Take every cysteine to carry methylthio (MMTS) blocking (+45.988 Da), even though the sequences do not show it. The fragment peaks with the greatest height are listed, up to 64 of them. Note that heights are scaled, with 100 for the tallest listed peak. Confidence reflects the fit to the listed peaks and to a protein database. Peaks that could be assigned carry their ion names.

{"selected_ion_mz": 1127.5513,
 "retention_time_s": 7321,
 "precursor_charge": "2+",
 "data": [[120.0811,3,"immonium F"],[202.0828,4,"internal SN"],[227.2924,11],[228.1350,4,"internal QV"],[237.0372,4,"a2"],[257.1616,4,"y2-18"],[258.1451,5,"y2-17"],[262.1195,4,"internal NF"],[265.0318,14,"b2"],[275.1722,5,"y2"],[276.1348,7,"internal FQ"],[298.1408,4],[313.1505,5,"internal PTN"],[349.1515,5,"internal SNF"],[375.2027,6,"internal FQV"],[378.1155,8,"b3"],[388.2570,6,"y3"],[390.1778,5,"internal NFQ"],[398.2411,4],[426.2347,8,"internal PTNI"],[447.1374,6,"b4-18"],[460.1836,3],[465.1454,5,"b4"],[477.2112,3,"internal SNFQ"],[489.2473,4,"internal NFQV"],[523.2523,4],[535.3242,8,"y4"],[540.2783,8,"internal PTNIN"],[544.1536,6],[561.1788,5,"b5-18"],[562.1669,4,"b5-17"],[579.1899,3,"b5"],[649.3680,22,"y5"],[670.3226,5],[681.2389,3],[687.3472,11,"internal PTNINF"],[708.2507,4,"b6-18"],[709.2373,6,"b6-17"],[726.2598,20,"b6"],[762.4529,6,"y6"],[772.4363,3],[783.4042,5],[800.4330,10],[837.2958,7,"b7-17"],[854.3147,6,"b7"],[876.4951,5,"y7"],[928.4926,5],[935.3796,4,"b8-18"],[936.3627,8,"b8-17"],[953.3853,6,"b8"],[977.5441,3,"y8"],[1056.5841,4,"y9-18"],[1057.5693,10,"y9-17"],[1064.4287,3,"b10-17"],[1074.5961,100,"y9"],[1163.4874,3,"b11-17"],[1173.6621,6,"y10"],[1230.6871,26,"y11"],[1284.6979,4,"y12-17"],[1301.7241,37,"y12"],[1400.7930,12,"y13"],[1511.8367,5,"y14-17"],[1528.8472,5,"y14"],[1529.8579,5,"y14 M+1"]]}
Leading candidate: DCLSNFQVAGVPTNINFLQK
Match probability: 99%
Mods: only the fixed ones | Molecular formula: C99H156N26O30S2 | Theoretical neutral mass: 2253.0922 Da | Intensity explained: 88% | Backbone bonds with an ion: 17 of 19 | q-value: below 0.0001 | Precursor neutral mass: 2253.088 Da | Stretches of unproven order: D1-C2, Q19-K20

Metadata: The sample material stems from Arabidopsis thaliana. Proteins were cut into peptides with trypsin. MS2 spectra: HCD, acquired on Orbitrap Exploris 480.